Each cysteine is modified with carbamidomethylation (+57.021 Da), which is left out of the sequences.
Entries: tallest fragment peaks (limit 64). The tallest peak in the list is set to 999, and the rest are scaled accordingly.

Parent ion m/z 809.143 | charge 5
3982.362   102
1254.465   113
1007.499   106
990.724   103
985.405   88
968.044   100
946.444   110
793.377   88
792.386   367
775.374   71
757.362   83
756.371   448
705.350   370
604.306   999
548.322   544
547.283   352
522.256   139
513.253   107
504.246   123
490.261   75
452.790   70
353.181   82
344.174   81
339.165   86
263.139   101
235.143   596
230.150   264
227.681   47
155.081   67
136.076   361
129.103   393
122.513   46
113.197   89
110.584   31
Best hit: YVTKPNSDDEDDGDEKEDDEEDKDDVPGPSTGGSLRD picked at isotope +1 [60%]; or another sequence or form [40%]
Measured neutral mass: 4040.679 Da (M+1 peak)
Peaks accounted for:
- 604.306: y6
- 235.143: a2
- 705.350: y7
- 792.386: y8
- 136.076: Y immonium
- 547.283: y5
- 230.150: internal TK
- 522.256: y11^2
- 946.444: y10
- 513.253: y11-H2O^2
- 263.139: b2
- 339.165: internal PGPS
- 353.181: y7^2
- 344.174: y7-H2O^2
- 490.261: y4
- 155.081: internal PG

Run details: Sample species: Homo sapiens. The data were collected using HCD fragmentation.